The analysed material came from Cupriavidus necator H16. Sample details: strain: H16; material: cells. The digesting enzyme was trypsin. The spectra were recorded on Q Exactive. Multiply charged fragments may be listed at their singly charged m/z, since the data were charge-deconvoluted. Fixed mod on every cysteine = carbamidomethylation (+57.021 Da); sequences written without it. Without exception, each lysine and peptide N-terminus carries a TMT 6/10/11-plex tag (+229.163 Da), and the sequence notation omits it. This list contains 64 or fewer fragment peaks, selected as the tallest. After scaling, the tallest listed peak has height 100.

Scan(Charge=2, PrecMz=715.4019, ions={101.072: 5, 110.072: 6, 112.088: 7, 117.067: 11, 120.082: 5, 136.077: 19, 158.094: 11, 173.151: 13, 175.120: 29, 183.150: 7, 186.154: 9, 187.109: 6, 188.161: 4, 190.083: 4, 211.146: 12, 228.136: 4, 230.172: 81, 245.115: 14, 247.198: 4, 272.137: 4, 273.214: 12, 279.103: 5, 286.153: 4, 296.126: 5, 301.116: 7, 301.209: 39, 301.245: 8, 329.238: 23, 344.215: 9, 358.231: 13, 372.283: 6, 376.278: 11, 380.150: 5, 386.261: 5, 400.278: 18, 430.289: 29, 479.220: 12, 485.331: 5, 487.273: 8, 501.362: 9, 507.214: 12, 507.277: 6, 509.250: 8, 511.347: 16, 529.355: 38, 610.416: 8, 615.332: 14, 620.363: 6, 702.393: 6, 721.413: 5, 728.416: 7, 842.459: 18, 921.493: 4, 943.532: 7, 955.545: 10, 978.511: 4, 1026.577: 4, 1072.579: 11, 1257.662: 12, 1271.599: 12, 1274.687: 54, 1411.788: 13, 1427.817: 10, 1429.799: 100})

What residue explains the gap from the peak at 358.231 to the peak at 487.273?
The two peaks differ by 129.042; this matches glutamate (E), residue mass 129.043.

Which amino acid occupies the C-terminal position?
Arginine [R].

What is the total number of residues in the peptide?
It has 11 residues.

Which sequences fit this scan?
QEQINLATGAR (99%)

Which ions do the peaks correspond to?
Imm-Q	101.072
Imm-R-NH3	112.088
y(1)-NH3	158.094
y(1)	175.120
tag ion	230.172
y(3)-NH3	286.153
b(1)	358.231
b(2)	487.273
b(3)	615.332
y(7)	702.393
b(4)	728.416
b(5)	842.459
y(9)	943.532
b(6)	955.545
b(7)	1026.577
y(10)	1072.579
precursor	1429.799

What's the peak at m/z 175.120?
m/z 175.120: y(1), the last residue (R), charge 1+.

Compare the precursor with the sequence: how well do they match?
From the calculated m/z, 715.4017, an error of +0.3 ppm follows.